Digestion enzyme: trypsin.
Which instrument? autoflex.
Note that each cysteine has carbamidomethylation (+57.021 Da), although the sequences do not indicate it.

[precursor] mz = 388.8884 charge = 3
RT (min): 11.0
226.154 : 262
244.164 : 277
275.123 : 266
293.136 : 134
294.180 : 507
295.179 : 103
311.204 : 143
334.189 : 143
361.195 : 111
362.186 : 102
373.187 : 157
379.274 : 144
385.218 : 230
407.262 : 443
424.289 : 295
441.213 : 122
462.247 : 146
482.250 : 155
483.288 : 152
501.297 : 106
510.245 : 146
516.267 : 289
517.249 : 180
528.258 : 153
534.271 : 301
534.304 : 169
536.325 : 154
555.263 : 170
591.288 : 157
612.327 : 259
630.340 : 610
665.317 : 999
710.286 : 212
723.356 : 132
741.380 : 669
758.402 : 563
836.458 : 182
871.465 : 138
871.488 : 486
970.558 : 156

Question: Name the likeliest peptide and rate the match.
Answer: PPVIQEEKPK (high, 99%)

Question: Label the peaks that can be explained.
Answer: 741.380 -> y6-NH3+, 630.340 -> y5+, 758.402 -> y6+, 294.180 -> b3+, 871.488 -> y7+, 407.262 -> b4+, 244.164 -> y2+, 226.154 -> y2-H2O+, 612.327 -> y5-H2O+, 534.304 -> y9++, 970.558 -> y8+, 483.288 -> y4-H2O+, 501.297 -> y4+

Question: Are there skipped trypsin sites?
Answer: No missed sites.

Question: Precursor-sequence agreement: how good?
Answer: Error in ppm: -10.0 (calculated m/z 388.8923).